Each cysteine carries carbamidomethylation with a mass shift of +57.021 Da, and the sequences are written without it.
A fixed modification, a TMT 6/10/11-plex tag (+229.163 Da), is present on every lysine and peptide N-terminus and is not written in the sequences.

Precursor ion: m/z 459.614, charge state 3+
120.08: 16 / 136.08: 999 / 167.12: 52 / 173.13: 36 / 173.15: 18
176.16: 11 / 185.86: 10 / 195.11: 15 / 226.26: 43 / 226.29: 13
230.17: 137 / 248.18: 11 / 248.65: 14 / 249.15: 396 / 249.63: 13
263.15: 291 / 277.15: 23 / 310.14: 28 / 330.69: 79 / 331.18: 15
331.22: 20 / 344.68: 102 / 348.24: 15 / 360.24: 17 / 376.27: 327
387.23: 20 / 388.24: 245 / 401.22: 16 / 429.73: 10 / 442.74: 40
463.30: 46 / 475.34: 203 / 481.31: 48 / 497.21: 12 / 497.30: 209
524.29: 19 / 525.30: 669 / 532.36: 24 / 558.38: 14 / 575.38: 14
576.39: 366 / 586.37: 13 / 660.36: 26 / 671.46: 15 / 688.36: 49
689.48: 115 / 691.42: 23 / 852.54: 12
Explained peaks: 376.27 y1 +K, 475.34 y2 +V, 576.39 y3 +T, 689.48 y4 +L, 852.54 y5 +Y, 388.24 b2 +TG, 525.30 b3 +H, 263.15 b3^2, 688.36 b4 +Y, 344.68 b4^2, 401.22 b5^2 +L, 558.38 y3-H2O, 671.46 y4-H2O, 442.74 b6-H2O^2, 360.24 a2, 497.30 a3, 660.36 a4, 277.15 internal YL, 136.08 imm Y, 230.17 cleaved tag
Match: TGHYLTVK [confident]
Modifications: only the fixed ones; Molecular formula: C58[13C]8H107N13[15N]2O16; Calculated mass: 1375.8229 Da; Explained intensity: 79%; Bond coverage: 6 of 7; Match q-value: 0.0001; Species: Homo sapiens; Order taken from the database: T1-G2

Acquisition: The sample material stems from Homo sapiens. Sample details: strain: SaOS-2; material: osteosarcoma cells; tmt mix: MST4 overexpression and empty vector control, three replicates each. The proteins were cleaved with trypsin. MS/MS on Orbitrap Fusion, fragmentation by HCD.